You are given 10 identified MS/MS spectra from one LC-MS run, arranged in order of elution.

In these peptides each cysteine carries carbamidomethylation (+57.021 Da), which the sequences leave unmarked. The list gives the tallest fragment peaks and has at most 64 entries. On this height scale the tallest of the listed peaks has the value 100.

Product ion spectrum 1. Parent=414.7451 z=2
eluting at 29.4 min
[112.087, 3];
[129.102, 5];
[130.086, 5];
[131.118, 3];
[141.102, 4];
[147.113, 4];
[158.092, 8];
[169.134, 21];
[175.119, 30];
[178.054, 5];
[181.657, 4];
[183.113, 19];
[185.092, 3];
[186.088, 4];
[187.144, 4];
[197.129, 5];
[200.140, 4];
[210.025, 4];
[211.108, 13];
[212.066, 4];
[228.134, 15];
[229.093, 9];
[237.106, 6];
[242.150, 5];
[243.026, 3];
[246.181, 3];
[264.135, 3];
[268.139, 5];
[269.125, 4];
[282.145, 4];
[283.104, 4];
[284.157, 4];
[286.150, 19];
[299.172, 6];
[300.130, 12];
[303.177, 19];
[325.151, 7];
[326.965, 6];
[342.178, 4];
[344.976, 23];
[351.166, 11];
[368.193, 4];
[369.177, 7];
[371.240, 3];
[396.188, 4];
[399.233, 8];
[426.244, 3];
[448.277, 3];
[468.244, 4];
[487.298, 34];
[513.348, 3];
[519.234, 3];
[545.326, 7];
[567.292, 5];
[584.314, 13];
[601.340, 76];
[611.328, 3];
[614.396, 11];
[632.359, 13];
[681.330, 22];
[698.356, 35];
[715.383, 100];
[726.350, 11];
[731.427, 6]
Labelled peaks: 129.102 = y1-H2O; 130.086 = y1-NH3; 147.113 = y1; 169.134 = a2; 197.129 = b2; 246.181 = y2; 284.157 = b3; 448.277 = y4; 545.326 = y5; 632.359 = y6; 731.427 = y7
Assignment: PVSPTTVK
Conf.: 85%
Molecular formula: C37H65N9O12
Organism: Mycobacterium tuberculosis

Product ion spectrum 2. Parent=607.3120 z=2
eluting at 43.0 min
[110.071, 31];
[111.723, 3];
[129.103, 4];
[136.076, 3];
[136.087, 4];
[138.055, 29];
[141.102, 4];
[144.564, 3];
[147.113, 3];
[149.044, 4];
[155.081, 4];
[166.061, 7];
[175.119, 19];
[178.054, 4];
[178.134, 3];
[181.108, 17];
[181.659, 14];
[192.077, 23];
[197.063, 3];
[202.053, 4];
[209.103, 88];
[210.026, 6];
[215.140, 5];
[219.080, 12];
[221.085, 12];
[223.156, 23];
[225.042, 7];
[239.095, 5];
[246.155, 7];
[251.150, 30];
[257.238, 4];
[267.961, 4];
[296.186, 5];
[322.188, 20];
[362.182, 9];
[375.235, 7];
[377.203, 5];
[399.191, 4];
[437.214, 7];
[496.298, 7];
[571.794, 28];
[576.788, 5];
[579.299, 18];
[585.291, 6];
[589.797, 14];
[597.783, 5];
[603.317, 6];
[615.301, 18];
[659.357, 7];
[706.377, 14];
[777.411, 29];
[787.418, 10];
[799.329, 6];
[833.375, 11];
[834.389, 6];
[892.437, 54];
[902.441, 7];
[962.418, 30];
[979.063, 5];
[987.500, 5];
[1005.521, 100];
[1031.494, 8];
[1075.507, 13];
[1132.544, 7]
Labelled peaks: 110.071 = H immonium; 175.119 = y1; 181.108 = a2; 209.103 = b2; 223.156 = int. HL-CO; 251.150 = int. HL; 322.188 = b3; 375.235 = y3; 437.214 = b4; 571.794 = y10++; 706.377 = y6; 777.411 = y7; 892.437 = y8; 1005.521 = y9
Assignment: AHLDATTELSR
Conf.: 99%
Molecular formula: C50H84N16O19
Organism: Mycobacterium tuberculosis

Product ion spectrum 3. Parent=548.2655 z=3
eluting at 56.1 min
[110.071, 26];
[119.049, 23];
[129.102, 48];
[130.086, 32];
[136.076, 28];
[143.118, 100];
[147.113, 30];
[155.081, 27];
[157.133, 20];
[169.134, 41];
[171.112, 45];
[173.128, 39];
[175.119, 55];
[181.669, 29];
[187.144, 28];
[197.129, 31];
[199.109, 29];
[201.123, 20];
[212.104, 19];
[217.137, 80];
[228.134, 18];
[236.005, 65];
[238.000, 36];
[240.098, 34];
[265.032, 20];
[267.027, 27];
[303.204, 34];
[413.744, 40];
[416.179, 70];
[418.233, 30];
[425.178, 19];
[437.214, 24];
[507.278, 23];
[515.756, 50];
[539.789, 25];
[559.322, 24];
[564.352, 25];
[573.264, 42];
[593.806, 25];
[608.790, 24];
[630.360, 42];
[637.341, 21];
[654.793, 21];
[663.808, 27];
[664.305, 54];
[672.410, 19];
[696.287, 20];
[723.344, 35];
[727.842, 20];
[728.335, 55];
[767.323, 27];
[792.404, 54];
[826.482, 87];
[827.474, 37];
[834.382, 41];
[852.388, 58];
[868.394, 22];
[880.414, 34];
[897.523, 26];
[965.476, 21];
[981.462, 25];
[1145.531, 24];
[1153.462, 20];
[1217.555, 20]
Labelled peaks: 110.071 = H immonium; 129.102 = y1-H2O; 130.086 = y1-NH3; 143.118 = a2; 147.113 = y1; 171.112 = b2; 303.204 = y3; 418.233 = y4; 515.756 = y9++; 573.264 = y10++; 608.790 = y11++; 663.808 = y12-H2O++; 664.305 = y12-NH3++; 727.842 = y13-H2O++; 728.335 = y13-NH3++; 1145.531 = y10
Assignment: AVQQADGSW(+31.99)HIDGVK
Conf.: 85%
Molecular formula: C70H107N21O25
Organism: Mycobacterium tuberculosis

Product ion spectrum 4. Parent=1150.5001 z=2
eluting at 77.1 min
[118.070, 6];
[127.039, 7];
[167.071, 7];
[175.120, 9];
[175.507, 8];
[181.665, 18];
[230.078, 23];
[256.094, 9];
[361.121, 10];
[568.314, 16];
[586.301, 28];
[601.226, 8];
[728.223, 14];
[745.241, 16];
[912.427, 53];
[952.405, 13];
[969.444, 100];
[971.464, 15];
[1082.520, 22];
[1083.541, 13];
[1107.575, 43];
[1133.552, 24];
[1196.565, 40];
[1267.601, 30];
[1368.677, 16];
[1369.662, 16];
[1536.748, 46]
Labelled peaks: 175.120 = y1; 230.078 = b2; 361.121 = b3; 568.314 = int. PATANI; 586.301 = y4; 745.241 = b7-H2O; 912.427 = y8; 952.405 = y9-NH3; 969.444 = y9; 1082.520 = y10; 1196.565 = y11; 1267.601 = y12; 1368.677 = y13; 1536.748 = y15
Assignment: NDMDGTEPATANIGPGGDFTYR with an M+1 precursor
Conf.: 99%
Molecular formula: C96H143N27O37S
Organism: Mycobacterium tuberculosis

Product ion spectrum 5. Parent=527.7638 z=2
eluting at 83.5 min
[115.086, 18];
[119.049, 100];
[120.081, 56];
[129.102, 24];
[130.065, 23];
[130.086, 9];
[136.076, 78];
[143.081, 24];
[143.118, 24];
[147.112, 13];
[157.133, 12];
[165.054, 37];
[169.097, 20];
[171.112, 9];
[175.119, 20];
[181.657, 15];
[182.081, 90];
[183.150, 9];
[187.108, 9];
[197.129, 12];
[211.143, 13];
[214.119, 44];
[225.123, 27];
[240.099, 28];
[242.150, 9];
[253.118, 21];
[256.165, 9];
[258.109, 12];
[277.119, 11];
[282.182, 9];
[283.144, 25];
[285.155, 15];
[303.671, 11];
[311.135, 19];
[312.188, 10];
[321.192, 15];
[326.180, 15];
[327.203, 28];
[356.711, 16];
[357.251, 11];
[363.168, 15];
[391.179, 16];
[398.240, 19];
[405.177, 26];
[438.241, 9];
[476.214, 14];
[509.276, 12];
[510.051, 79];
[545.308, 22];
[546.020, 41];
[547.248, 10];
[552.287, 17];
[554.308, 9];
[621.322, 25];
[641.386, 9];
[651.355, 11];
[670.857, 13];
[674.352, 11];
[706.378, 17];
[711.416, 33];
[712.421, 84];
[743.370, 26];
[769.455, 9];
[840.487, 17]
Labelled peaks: 115.086 = a2; 120.081 = F immonium; 136.076 = Y immonium; 143.081 = b2; 182.081 = y1; 214.119 = b3; 253.118 = y2; 256.165 = int. AAL; 327.203 = b4; 363.168 = y3-H2O; 398.240 = b5; 405.177 = int. FEQ; 476.214 = int. AFEQ; 545.308 = b6; 674.352 = b7
Assignment: AAALAFEQAY
Conf.: 99%
Molecular formula: C49H71N11O15
Organism: Mycobacterium tuberculosis

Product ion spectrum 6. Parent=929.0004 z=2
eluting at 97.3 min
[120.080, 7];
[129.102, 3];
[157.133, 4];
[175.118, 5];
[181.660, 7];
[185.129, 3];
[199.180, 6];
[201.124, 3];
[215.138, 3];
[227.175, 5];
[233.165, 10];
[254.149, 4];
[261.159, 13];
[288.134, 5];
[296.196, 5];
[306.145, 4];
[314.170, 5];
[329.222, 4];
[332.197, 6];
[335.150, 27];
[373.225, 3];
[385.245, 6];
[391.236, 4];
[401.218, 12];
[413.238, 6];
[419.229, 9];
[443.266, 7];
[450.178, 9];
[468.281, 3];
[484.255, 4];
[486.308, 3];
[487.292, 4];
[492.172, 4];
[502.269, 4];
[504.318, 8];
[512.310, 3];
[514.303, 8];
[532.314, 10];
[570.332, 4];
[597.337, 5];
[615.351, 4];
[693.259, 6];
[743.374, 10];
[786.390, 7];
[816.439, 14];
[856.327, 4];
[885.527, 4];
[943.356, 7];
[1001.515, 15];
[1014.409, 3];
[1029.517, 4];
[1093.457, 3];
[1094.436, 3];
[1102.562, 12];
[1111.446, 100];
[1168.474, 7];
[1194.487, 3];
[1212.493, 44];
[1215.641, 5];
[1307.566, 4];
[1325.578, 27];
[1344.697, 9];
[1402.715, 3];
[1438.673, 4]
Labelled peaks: 120.080 = F immonium; 157.133 = a2; 175.118 = y1; 185.129 = b2; 314.170 = b3; 385.245 = a4; 413.238 = b4; 484.255 = y5-NH3; 512.310 = b5; 816.439 = y8; 1001.515 = y10; 1102.562 = y11; 1215.641 = y12; 1344.697 = y13
Assignment: ALEVVELTGQPFAASAPR with an M+1 precursor
Conf.: 99%
Molecular formula: C83H134N22O26
Organism: Mycobacterium tuberculosis

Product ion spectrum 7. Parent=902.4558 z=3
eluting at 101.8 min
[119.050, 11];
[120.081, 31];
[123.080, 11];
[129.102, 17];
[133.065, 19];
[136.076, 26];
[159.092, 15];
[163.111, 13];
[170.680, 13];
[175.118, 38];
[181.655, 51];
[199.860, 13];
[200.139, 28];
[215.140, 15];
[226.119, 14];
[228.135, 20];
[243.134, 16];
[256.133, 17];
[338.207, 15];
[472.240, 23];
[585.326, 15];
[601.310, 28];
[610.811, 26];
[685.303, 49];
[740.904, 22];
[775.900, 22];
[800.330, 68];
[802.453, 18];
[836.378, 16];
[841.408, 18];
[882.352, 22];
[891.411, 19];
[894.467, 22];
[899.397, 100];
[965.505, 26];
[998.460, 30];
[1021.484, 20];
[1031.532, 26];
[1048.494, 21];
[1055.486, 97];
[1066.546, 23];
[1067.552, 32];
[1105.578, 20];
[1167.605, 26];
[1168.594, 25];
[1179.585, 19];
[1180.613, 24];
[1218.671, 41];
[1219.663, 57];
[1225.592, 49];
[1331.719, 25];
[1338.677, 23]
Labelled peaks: 159.092 = W immonium; 175.118 = y1; 256.133 = b3-H2O; 894.467 = b9; 965.505 = y8; 1021.484 = b20++; 1048.494 = b11-H2O; 1066.546 = y9; 1067.552 = y9 M+1; 1167.605 = y10; 1179.585 = b12
Assignment: SSVLVVHGDDGLDELTTTTTSTIWR with an M+2 precursor
Conf.: 90%
Molecular formula: C116H187N31O43
Organism: Mycobacterium tuberculosis

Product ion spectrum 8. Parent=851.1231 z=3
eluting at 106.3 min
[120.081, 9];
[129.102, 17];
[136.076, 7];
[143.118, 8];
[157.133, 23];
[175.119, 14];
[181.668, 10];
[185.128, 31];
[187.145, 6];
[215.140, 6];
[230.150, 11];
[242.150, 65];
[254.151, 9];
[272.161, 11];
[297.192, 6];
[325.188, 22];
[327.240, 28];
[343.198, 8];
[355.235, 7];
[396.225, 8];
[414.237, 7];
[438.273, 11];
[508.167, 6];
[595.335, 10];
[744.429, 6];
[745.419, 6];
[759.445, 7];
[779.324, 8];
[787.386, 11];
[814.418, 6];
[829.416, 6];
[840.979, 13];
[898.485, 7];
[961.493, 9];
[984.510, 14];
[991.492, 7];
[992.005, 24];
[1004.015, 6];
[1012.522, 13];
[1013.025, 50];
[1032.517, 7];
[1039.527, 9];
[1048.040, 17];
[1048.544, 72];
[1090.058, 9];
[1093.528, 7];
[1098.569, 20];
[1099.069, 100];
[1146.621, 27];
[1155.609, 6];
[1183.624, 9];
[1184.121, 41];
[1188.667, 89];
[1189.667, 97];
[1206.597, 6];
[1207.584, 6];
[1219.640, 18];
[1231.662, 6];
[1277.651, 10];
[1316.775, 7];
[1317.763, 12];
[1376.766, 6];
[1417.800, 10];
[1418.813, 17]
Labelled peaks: 120.081 = F immonium; 136.076 = Y immonium; 157.133 = a2; 175.119 = y1; 185.128 = b2; 242.150 = b3; 254.151 = int. GLT-H2O; 272.161 = int. GLT; 327.240 = a4; 343.198 = int. AGLT; 355.235 = b4; 438.273 = b5-H2O; 744.429 = y6; 1004.015 = y18-NH3++; 1012.522 = y18++; 1013.025 = y18++ M+1; 1039.527 = y19-NH3++; 1048.040 = y19++; 1048.544 = y19++ M+1; 1090.058 = y20-NH3++; 1098.569 = y20++; 1099.069 = y20++ M+1; 1183.624 = y22++; 1184.121 = y22++ M+1; 1188.667 = y10; 1189.667 = y10 M+1; 1316.775 = y11; 1417.800 = y12; 1418.813 = y12 M+1
Assignment: IAGLTAGGDDYVTKPFSIEEVVLR with an M+1 precursor
Conf.: 90%
Molecular formula: C115H184N28O37
Organism: Mycobacterium tuberculosis

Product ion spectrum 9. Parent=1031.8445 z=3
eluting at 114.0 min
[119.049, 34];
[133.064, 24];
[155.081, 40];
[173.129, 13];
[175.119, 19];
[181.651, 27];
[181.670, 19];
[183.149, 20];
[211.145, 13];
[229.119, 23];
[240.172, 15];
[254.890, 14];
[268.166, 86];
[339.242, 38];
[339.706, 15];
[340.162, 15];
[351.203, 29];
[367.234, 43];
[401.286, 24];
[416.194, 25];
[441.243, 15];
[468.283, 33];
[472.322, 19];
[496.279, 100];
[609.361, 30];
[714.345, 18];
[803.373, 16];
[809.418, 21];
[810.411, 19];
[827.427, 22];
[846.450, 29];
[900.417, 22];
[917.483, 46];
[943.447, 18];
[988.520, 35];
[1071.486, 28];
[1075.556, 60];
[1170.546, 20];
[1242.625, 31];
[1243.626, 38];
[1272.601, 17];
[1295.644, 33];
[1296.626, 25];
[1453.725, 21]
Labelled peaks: 173.129 = a2; 175.119 = y1; 401.286 = y3; 472.322 = y4; 846.450 = y7; 917.483 = y8; 988.520 = y9; 1075.556 = y10; 1295.644 = y12
Assignment: SIPLSSDVDLDEVAAGLDGYSAADCVALLR with an M+1 precursor
Conf.: 90%
Molecular formula: C132H214N34O49S
Organism: Mycobacterium tuberculosis

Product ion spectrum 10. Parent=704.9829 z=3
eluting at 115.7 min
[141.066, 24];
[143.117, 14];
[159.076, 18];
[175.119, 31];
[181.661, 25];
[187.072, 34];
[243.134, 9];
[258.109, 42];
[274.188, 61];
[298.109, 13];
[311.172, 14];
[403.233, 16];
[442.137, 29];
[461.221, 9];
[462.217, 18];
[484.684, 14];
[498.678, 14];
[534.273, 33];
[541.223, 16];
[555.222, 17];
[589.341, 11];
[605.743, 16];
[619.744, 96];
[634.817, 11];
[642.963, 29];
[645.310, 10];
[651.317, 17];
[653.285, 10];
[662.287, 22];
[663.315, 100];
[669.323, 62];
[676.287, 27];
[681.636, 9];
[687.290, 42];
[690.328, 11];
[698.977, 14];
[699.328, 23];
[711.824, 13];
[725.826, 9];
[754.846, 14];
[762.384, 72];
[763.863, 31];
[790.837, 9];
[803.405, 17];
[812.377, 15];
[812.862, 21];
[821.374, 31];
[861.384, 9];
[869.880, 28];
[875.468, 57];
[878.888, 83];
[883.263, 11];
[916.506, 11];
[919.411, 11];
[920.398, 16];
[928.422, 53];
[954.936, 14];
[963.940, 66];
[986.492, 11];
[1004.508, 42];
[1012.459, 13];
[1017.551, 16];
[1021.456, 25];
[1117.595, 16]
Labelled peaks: 159.076 = a2; 175.119 = y1; 187.072 = b2; 243.134 = int. LE; 258.109 = b3; 274.188 = y2; 403.233 = y3; 534.273 = y4; 642.963 = y16+++; 645.310 = y5-H2O; 663.315 = y5; 690.328 = y11-H2O++; 698.977 = parent-H2O+++; 762.384 = y6; 763.863 = y12++; 812.862 = y13-NH3++; 821.374 = y13++; 869.880 = y14-H2O++; 875.468 = y7; 878.888 = y14++; 883.263 = b8; 919.411 = y15-H2O++; 928.422 = y15++; 954.936 = y16-H2O++; 963.940 = y16++; 986.492 = y8-H2O; 1004.508 = y8; 1021.456 = y17++; 1117.595 = y9
Assignment: ADAVDDEELLELVEMEVR, carrying a calcium ion in place of two protons (+37.947 Da) at an undetermined site
Conf.: 90%
Organism: Mycobacterium tuberculosis

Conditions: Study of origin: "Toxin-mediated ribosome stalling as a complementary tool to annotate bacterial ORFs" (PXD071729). This one is from Mycobacterium tuberculosis H37Rv. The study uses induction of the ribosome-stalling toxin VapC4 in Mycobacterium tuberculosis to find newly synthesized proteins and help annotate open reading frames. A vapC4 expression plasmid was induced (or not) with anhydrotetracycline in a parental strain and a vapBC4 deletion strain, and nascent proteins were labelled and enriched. The protein sample was treated with trypsin for digestion. Which instrument? Orbitrap Eclipse.